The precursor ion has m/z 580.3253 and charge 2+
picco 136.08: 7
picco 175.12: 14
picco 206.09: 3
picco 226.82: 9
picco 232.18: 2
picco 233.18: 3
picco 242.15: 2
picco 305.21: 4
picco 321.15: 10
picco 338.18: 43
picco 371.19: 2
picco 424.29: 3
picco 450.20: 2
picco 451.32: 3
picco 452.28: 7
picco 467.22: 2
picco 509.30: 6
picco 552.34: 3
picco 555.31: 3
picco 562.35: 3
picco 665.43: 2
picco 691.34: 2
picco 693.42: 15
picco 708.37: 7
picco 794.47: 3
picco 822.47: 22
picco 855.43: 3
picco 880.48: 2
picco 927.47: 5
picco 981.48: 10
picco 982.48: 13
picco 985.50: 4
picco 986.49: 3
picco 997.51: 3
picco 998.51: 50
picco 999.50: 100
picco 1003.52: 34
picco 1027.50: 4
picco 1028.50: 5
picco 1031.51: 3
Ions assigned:
* 175.12 = y1+ +R
* 338.18 = y2+ +Y
* 467.22 = y3+ +E
* 708.37 = y6+ +GAL
* 452.28 = b1+ +[+304.2071]-F
* 509.30 = b2+ +G
* 693.42 = b4+ +AL
* 822.47 = b5+ +E
* 321.15 = y2-NH3+
* 450.20 = y3-NH3+
* 691.34 = y6-NH3+
* 424.29 = a1+
* 552.34 = a3+
* 665.43 = a4+
* 794.47 = a5+
* 242.15 = GAL internal
* 371.19 = GALE internal
* 136.08 = imm Y
* 305.21 = whole tag
Potential peptides: {"[+304.2071]-FGALEYR": 0.99}
Mods: a TMTpro tag on the N-terminus
Precursor error: +0.2 ppm
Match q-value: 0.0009
Measured neutral mass: 1158.636 Da

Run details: Digestion: trypsin. Data acquired on Orbitrap Fusion Lumos.